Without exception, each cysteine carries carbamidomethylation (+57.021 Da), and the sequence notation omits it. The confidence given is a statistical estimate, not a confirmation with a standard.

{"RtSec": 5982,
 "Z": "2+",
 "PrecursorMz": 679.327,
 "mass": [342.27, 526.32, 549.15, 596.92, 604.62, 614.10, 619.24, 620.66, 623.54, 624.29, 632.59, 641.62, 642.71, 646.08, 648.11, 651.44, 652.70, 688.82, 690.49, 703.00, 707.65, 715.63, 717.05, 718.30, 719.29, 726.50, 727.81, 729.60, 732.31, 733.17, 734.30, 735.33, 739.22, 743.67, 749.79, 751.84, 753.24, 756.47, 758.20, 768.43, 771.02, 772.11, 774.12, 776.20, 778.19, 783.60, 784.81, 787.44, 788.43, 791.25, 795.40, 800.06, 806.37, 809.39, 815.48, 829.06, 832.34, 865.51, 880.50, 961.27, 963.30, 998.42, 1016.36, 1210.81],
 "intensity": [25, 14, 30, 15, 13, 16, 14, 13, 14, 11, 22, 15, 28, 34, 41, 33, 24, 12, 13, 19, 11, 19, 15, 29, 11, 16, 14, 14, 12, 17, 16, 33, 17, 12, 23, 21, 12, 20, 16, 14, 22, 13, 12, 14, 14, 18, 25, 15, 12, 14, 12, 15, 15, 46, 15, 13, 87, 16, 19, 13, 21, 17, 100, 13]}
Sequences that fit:
  DLLPSPSVANSEE, confident, 99%
Molecular formula: C57H92N14O24
Matched intensity: 35%
Backbone bonds with an ion: 6 of 12
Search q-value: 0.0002
Protein: 26S proteasome regulatory subunit rpn2 (rpn2, O74762)
Position in protein: 276-288
Protein's organism: Schizosaccharomyces pombe
Identified fragments: b3 = 342.27 | b5 = 526.32 | y5 = 549.15 | y6 = 648.11 | y7-NH3 = 718.30 | y7-NH3 iso1 = 719.29 | y7 = 735.33 | b8 = 809.39 | y8 = 832.34 | b9 = 880.50 | y10-H2O = 998.42 | y10 = 1016.36

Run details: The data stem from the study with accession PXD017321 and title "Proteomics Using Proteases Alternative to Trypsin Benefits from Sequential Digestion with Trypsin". The biological material was derived from Schizosaccharomyces pombe OY26. Sample details: strain: oy26; material: whole cell lysate; extract: in-gel digest with AspN. Digestion of the proteins employed Asp-N. Peptides were fragmented with CID and the spectra were recorded on LTQ Orbitrap Elite. Fragment tolerance: 0.5 m/z.